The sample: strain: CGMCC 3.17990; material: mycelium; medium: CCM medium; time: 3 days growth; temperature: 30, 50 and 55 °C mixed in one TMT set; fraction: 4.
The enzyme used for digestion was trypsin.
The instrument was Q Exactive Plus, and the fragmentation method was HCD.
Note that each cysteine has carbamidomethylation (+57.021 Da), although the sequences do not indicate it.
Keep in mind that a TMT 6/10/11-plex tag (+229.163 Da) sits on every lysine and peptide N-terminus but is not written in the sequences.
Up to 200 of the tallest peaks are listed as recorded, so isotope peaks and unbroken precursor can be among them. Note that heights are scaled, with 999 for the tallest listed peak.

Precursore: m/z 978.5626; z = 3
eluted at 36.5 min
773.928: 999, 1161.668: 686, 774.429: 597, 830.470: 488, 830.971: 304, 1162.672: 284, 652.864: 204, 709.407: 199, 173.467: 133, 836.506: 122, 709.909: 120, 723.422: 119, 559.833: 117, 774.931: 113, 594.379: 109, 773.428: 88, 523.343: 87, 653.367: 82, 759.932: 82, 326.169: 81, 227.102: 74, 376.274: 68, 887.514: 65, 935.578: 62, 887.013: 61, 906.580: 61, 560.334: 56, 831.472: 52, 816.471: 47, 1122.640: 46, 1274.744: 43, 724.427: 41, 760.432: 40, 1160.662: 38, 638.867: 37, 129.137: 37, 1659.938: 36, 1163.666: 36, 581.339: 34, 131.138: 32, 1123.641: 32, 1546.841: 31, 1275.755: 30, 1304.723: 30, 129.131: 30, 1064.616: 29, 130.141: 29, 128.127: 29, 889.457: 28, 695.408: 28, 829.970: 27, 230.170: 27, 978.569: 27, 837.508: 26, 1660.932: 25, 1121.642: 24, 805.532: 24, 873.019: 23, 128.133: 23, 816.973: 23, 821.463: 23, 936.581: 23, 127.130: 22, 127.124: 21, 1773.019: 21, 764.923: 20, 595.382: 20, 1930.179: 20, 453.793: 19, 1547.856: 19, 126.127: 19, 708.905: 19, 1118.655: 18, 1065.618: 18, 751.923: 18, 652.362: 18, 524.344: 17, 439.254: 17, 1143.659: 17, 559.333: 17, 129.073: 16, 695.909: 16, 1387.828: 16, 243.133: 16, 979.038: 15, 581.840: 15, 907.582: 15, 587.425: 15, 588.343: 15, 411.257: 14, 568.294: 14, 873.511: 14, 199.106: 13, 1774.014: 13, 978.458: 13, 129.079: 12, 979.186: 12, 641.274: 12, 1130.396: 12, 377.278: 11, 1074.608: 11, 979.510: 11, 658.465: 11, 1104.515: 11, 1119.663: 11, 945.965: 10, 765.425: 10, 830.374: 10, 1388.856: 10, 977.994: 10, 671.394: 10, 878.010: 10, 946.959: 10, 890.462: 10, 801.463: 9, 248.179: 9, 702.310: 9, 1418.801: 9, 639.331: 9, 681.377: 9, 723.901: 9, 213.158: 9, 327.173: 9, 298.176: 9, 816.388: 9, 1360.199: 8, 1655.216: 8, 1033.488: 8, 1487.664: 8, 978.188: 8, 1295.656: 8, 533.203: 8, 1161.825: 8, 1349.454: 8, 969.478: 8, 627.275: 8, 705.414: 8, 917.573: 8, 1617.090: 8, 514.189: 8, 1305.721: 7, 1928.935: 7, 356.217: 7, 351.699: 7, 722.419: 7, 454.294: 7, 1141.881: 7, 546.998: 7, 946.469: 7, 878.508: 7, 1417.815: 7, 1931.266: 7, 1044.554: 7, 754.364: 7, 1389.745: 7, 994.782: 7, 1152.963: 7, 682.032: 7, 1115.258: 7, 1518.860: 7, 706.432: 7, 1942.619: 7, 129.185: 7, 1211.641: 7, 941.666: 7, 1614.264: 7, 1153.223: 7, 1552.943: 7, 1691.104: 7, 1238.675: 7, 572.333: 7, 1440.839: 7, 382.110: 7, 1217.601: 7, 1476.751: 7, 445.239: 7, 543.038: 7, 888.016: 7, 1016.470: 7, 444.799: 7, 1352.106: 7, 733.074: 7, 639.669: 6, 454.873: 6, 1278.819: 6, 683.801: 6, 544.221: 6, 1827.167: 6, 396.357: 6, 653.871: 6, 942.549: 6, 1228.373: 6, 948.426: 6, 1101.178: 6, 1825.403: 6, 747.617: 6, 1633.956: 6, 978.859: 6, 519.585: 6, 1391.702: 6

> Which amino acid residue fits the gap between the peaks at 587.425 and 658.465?
With a residue mass of 71.037, alanine (A) matches the gap of 71.040.

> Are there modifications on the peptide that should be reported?
No, none to report.

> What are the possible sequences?
KAFTPDGELELIPEVIEAFK (prob. 99%)

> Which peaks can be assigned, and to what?
- b10 2+, 773.928
- y8, 1161.668
- b10 2+ iso1, 774.429
- b11 2+, 830.470
- b11 2+ iso1, 830.971
- y8 iso1, 1162.672
- b8 2+, 652.864
- b9 2+, 709.407
- y5, 836.506
- b9 2+ iso1, 709.909
- y4, 723.422
- b6 2+, 559.833
- b10 2+ iso2, 774.931
- y3, 594.379
- y2, 523.343
- b8 2+ iso1, 653.367
- internal PEV, 326.169
- internal PE, 227.102
- y1, 376.274
- b12 2+ iso1, 887.514
- y6, 935.578
- b12 2+, 887.013
- b4, 906.580
- b6 2+ iso1, 560.334
- b11 2+ iso2, 831.472
- y9, 1274.744
- y4 iso1, 724.427
- reporter ion, 129.137
- b11, 1659.938
- y8 iso2, 1163.666
- y8 2+, 581.339
- reporter ion, 131.138
- b10, 1546.841
- y9 iso1, 1275.755
- b8, 1304.723
- reporter ion, 129.131
- y7, 1064.616
- reporter ion, 130.141
- reporter ion, 128.127
- tag ion, 230.170
- parent 3+, 978.569
- y5 iso1, 837.508
- b11 iso1, 1660.932
- b3, 805.532
- reporter ion, 128.133
- b11-H2O 2+, 821.463
- y6 iso1, 936.581
- reporter ion, 127.130
- reporter ion, 127.124
- b12, 1773.019
- b10-H2O 2+, 764.923
- y3 iso1, 595.382
- b4 2+, 453.793
- b10 iso1, 1547.856
- reporter ion, 126.127
- b6, 1118.655
- y7 iso1, 1065.618
- y2 iso1, 524.344
- internal IPEV, 439.254
- y8-H2O, 1143.659
- y10, 1387.828
- internal EL, 243.133
- y8 2+ iso1, 581.840
- b4 iso1, 907.582
- b1, 587.425
- b7 2+, 588.343
- internal PEVIE, 568.294
- internal TP, 199.106
- b12 iso1, 1774.014
- internal PDGELE, 641.274
- y1 iso1, 377.278
- b2, 658.465
- b6 iso1, 1119.663
- b10-H2O 2+ iso1, 765.425
- b12-H2O 2+, 878.010
- internal PEVIEA, 639.331
- internal VI, 213.158
- internal PEV iso1, 327.173
- y4-H2O, 705.414
- b8 iso1, 1305.721
- internal LEL, 356.217
- b4 2+ iso1, 454.294
- b12-H2O 2+ iso1, 878.508
- b9, 1417.815
- a10, 1518.860
- y8-H2O 2+, 572.333
- b12 2+ iso2, 888.016
- b8 2+ iso2, 653.871

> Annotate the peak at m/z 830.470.
For m/z 830.470, the assignment is b11 2+: the first 11 residues (KAFTPDGELEL), charge 2+.

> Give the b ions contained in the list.
b1, b2, b3, b4, b6, b7, b8, b9, b10, b11 and b12.

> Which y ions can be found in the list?
y1, y2, y3, y4, y5, y6, y7, y8, y9 and y10.

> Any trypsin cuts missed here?
The chain stayed uncut after K1, which makes 1.